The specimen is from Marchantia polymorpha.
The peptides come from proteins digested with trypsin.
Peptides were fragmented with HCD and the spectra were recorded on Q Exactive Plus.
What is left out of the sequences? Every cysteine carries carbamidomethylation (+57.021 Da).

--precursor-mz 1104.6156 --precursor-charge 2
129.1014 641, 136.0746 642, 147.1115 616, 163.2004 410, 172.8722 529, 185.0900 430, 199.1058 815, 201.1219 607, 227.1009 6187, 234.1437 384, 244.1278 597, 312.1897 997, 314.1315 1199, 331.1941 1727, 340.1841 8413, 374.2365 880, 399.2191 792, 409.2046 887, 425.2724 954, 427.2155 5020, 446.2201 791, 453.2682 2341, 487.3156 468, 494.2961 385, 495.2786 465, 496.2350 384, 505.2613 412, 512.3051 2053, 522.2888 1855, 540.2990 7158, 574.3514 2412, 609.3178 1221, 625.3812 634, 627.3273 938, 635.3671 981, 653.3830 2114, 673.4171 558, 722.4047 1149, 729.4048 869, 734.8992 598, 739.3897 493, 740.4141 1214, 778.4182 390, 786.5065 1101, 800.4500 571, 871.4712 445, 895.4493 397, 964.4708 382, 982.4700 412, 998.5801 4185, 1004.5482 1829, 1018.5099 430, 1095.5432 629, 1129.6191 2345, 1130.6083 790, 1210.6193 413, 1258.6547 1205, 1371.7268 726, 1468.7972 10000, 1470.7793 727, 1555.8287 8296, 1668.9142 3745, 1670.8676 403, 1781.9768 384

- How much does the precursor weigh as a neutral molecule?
  Applying (m/z − 1.00728) × 2 yields 2207.217 Da.

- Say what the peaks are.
  129.1014 (y(1)-H2O), 147.1115 (y(1)), 185.0900 (int. SP), 199.1058 (int. PE-CO), 201.1219 (b(2)), 227.1009 (int. PE), 314.1315 (int. SPE), 340.1841 (int. PEI), 374.2365 (y(3)), 399.2191 (a(4)), 409.2046 (b(4)-H2O), 427.2155 (b(4)), 453.2682 (int. PEII), 487.3156 (y(4)), 512.3051 (a(5)), 522.2888 (b(5)-H2O), 540.2990 (b(5)), 574.3514 (y(5)), 635.3671 (b(6)-H2O), 653.3830 (b(6)), 673.4171 (y(6)), 722.4047 (b(7)-H2O), 734.8992 (y(13)^2+), 740.4141 (b(7)), 778.4182 (y(14)^2+), 786.5065 (y(7)), 998.5801 (y(9)), 1004.5482 (y(18)^2+), 1129.6191 (y(10)), 1210.6193 (b(11)), 1258.6547 (y(11)), 1468.7972 (y(13)), 1555.8287 (y(14)), 1668.9142 (y(15))

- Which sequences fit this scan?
  - LSPEIISPLEMPDLVSLNIK: 0.99